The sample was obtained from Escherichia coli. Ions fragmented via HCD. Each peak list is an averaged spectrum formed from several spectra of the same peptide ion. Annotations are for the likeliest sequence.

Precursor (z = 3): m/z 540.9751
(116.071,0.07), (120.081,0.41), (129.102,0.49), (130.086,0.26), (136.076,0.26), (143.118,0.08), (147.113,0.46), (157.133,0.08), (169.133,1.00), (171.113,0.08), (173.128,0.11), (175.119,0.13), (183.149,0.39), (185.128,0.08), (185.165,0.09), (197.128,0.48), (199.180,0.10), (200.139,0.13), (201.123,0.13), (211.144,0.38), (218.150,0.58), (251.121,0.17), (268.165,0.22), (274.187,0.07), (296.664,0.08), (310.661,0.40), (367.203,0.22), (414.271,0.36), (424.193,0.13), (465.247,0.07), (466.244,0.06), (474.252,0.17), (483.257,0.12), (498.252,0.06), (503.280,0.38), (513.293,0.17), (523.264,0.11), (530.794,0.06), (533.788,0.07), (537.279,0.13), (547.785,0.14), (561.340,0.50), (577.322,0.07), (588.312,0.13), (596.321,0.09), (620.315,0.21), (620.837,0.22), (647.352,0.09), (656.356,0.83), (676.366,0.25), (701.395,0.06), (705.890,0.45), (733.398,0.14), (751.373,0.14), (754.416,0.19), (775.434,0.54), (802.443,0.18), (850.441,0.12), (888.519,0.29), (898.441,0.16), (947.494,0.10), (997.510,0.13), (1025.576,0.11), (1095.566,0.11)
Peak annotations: 147.11 y1 +K, 218.15 y2 +A, 414.27 y4 +PV, 561.34 y5 +F, 676.37 y6 +D, 775.43 y7 +V, 888.52 y8 +I, 1025.58 y9 +H, 513.29 y9 2+, 577.32 y11 2+ +GA, 620.84 y12 2+ +S, 656.36 y13 2+ +A, 705.89 y14 2+ +V, 754.42 y15 2+ +P, 503.28 y15 3+, 211.14 b2 +LP, 733.40 b8, 367.20 b8 2+, 530.79 b11 2+ +IVD, 129.10 y1-H2O, 130.09 y1-NH3, 200.14 y2-H2O, 201.12 y2-NH3, 647.35 y13-H2O 2+, 183.15 a2, 143.12 internal-VA-CO, 169.13 internal-PV-CO, 171.11 internal-VA, 197.13 internal-PV, 268.17 internal-PVA, 465.25 internal-HIVD, 483.26 internal-PVASGA, 120.08 immonium F
ID: LPVASGAHIVDFPVAK
Confidence in the match: 99%
Share of listed intensity explained: 72%
Bonds covered: 13 of 15
From protein: L-serine dehydratase TdcG (tdcG, P42630)
Protein's organism: Escherichia coli
Residues the ladder does not order: G6-A7, P13-V14